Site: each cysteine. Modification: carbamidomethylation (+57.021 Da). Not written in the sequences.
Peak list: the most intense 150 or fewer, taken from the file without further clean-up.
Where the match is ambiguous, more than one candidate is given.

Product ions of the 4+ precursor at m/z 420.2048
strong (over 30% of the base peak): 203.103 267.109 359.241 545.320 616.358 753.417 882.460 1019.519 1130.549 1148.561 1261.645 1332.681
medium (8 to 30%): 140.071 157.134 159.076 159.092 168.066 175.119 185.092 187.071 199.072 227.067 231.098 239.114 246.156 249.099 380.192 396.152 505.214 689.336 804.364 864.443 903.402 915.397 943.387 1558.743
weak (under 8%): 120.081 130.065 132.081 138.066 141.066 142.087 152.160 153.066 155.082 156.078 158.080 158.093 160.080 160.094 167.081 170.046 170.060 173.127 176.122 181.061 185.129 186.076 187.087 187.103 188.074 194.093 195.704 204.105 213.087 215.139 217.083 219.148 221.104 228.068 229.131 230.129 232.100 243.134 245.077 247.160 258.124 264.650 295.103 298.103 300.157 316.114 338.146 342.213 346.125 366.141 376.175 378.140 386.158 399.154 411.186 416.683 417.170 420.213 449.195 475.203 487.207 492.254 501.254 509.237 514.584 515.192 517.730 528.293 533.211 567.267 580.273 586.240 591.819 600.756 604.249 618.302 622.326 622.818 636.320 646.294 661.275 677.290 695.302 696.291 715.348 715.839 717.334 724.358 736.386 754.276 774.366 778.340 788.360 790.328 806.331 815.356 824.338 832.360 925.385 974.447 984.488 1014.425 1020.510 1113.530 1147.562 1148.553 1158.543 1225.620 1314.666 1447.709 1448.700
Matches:
- TEDALEHEHAWLAR: 0.99
Calculated mass: 1676.7907 Da
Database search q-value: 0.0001
Protein match: Splicing factor 3A subunit 1 (LOC113493418, A0A7E5VFX0)
Protein's organism: Trichoplusia ni
Measured neutral mass: 1676.790 Da
Ions assigned: 157.134 = internal AL-CO, 158.093 = y1-NH3, 159.076 = internal DA-CO, 159.092 = Imm-W, 160.080 = internal DA-CO M+1, 160.094 = Imm-W M+1, 175.119 = y1, 176.122 = y1 M+1, 185.129 = internal AL, 187.071 = internal DA, 188.074 = internal DA M+1, 203.103 = a2, 204.105 = a2 M+1, 213.087 = b2-H2O, 215.139 = internal LE-CO, 217.083 = internal ED-CO, 227.067 = internal ED-H2O, 228.068 = internal ED-H2O M+1, 229.131 = y2-NH3, 230.129 = internal AW-CO, 231.098 = b2, 232.100 = b2 M+1, 239.114 = internal EH-CO, 243.134 = internal LE, 245.077 = internal ED, 246.156 = y2, 247.160 = y2 M+1, 249.099 = internal EH-H2O, 258.124 = internal AW, 264.650 = y4-NH3++, 267.109 = internal EH, 298.103 = internal EDA-H2O, 300.157 = internal DAL, 316.114 = internal EDA, 338.146 = internal EHA, 342.213 = y3-NH3, 346.125 = b3, 359.241 = y3, 378.140 = internal EHE-H2O, 380.192 = internal LEH, 396.152 = internal EHE, 399.154 = b4-H2O, 475.203 = internal HEHA, 501.254 = y8-H2O++, 509.237 = internal LEHE, 528.293 = y4-NH3, 533.211 = internal EHEH, 545.320 = y4, 616.358 = y5, 622.326 = y10-H2O++, 622.818 = y10-NH3++, 715.348 = y12-H2O++, 715.839 = y12-NH3++, 724.358 = y12++, 736.386 = y6-NH3, 753.417 = y6, 778.340 = b7-H2O, 864.443 = y7-H2O, 882.460 = y7, 925.385 = b8, 1019.519 = y8, 1130.549 = y9-H2O, 1148.561 = y9, 1261.645 = y10, 1314.666 = y11-H2O, 1332.681 = y11, 1447.709 = y12, 1558.743 = y13-H2O

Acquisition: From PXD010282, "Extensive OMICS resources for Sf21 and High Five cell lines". Organisms in this study: Spodoptera frugiperda and Trichoplusia ni. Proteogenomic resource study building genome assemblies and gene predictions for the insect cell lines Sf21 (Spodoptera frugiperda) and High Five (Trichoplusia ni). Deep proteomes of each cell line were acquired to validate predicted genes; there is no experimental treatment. Proteolysis was carried out with trypsin. The peak lists were processed by MaxQuant, which moves fragments of known charge to their 1+ m/z.